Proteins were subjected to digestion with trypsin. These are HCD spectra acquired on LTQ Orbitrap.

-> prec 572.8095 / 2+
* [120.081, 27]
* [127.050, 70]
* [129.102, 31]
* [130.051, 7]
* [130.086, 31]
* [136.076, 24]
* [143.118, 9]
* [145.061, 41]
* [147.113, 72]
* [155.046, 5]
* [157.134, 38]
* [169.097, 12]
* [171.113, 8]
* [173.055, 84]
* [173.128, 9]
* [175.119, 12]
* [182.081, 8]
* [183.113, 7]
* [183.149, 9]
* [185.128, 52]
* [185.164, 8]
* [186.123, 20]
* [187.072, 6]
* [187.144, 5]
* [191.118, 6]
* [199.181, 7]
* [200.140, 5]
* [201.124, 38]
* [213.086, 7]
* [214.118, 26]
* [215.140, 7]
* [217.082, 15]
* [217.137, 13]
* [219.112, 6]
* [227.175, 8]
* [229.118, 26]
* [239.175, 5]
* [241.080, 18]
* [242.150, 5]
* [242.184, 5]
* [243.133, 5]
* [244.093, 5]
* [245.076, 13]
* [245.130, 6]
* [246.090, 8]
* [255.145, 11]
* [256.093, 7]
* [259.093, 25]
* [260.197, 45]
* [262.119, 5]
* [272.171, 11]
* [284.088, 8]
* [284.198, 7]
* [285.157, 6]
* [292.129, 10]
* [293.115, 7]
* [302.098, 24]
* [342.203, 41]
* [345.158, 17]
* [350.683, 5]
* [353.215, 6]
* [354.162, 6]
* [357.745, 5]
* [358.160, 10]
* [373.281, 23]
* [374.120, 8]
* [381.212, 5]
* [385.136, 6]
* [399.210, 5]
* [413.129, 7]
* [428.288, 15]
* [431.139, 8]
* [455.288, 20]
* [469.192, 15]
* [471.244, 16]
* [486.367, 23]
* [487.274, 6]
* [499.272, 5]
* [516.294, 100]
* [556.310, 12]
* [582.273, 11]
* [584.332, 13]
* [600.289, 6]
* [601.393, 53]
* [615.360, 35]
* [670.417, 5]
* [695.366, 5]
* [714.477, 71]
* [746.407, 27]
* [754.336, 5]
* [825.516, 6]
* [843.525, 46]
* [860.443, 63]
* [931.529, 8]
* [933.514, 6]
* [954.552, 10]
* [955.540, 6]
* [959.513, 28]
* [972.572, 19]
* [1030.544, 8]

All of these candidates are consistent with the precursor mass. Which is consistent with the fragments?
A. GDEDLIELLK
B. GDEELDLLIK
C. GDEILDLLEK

The answer is B, GDEELDLLIK.

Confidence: 0.99
Assigned peaks: 129.102 y1-H2O; 130.086 y1-NH3; 145.061 a2; 147.113 y1; 155.046 b2-H2O; 173.055 b2; 260.197 y2; 284.088 b3-H2O; 302.098 b3; 342.203 LDL internal; 357.745 y6^2+; 358.160 ELD internal; 373.281 y3; 374.120 DEE internal; 413.129 b4-H2O; 431.139 b4; 455.288 LDLL internal; 471.244 ELDL internal; 486.367 y4; 601.393 y5; 714.477 y6; 754.336 b7-H2O; 825.516 y7-H2O; 843.525 y7; 954.552 y8-H2O; 955.540 y8-NH3; 972.572 y8